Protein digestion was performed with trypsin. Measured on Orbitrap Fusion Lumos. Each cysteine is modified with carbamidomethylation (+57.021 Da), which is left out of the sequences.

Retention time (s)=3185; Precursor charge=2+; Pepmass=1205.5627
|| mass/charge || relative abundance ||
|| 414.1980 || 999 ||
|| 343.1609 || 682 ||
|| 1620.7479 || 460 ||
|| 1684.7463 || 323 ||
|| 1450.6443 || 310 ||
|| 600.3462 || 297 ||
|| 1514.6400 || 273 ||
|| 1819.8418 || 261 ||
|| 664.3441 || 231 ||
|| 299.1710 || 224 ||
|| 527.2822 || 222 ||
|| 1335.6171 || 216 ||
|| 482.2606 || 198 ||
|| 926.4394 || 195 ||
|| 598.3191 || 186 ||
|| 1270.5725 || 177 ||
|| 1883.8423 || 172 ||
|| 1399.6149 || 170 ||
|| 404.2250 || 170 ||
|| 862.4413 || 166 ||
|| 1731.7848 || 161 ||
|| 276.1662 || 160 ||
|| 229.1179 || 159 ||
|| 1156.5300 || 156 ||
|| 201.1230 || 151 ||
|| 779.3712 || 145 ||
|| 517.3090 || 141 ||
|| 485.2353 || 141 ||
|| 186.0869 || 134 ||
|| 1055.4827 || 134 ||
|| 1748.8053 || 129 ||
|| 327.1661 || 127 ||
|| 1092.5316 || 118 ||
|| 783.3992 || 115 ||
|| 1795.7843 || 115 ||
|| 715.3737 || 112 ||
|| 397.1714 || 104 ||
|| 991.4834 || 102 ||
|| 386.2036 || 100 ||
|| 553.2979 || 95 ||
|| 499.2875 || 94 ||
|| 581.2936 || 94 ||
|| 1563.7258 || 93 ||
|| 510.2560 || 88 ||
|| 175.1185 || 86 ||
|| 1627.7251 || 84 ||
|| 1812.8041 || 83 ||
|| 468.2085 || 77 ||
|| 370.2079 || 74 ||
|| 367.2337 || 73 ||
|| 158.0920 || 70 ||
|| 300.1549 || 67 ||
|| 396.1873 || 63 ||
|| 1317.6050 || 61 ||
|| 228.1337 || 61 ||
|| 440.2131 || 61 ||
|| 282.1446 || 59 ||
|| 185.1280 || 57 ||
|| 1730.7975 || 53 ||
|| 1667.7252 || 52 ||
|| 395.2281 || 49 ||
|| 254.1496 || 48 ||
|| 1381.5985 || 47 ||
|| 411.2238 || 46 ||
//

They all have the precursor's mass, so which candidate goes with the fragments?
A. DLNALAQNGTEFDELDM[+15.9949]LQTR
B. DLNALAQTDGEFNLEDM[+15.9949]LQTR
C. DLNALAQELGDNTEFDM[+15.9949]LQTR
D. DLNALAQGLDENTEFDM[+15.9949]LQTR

It is D, DLNALAQGLDENTEFDM[+15.9949]LQTR. b and y ions matched to peaks: 14 for A, 14 for B, 18 for C and 22 for D.

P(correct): 99%
Ion assignments:
mz,ion
414.20,b4
343.16,b3
1620.75,y14-64
1684.75,y14
1450.64,y12-64
600.35,y5-64
1514.64,y12
1819.84,y16-64
664.34,y5
299.17,internal LNA
527.28,b5
1335.62,y11-64
926.44,y7
598.32,b6
1270.57,y10
1883.84,y16
1399.61,y11
404.23,y3
862.44,y7-64
276.17,y2
229.12,b2
1156.53,y9
201.12,a2
779.37,y6
517.31,y4
186.09,internal NA
1055.48,y8
1748.81,y15-64
1092.53,y9-64
783.40,b8
1795.78,y15-17
715.37,y6-64
397.17,b4-17
991.48,y8-64
386.20,a4
499.29,a5
581.29,b6-17
1563.73,y13-64
510.26,b5-17
175.12,y1
1627.73,y13
1812.80,y15
370.21,internal NALA
158.09,y1-17
396.19,b4-18
228.13,internal LN
185.13,internal AL
1667.73,y14-17
1381.60,y11-18